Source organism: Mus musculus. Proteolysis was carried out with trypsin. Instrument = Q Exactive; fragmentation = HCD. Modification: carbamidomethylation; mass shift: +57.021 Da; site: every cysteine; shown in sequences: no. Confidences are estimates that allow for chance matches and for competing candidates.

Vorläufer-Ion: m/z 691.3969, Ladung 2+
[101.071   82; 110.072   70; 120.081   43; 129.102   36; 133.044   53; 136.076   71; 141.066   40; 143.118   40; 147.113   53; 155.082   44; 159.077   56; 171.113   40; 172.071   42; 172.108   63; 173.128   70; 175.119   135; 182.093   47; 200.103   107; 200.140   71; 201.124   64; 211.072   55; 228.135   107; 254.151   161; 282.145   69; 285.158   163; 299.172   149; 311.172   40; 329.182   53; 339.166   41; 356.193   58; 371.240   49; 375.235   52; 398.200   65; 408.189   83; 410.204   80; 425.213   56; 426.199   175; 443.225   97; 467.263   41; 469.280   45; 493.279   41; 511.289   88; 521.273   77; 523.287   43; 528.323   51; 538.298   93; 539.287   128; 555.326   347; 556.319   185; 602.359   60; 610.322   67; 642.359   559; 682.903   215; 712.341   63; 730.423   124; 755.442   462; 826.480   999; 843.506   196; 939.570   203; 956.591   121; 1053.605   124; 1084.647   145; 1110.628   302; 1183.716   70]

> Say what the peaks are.
175.119: y1 +R | 371.240: y3 +PV | 555.326: y5 +PS | 642.359: y6 +S | 755.442: y7 +L | 826.480: y8 +A | 939.570: y9 +I | 1053.605: y10 +N | 1110.628: y11 +G | 159.077: b2 +AS | 329.182: b4 +IG | 443.225: b5 +N | 141.066: b2-H2O | 254.151: b3-H2O | 311.172: b4-H2O | 425.213: b5-H2O | 426.199: b5-NH3 | 538.298: b6-H2O | 539.287: b6-NH3 | 610.322: b7-NH3 | 143.118: internal IG-CO | 171.113: internal IG | 172.071: internal GN | 173.128: internal SI-CO | 200.140: internal NI-CO | 201.124: internal SI | 228.135: internal NI | 282.145: internal PSP | 285.158: internal IGN | 356.193: internal GNIA

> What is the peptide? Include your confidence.
#1 ASIGNIALSPSPVR (confidence 0.99)
Looks chimeric with: QAVQILQQVTVR, charge 2, m/z 691.91; its peaks: 200.103: b2 | 299.172: b3 | 375.235: y3 | 602.359: y5 | 730.423: y6 | 843.506: y7 | 956.591: y8 | 1084.647: y9 | 1183.716: y10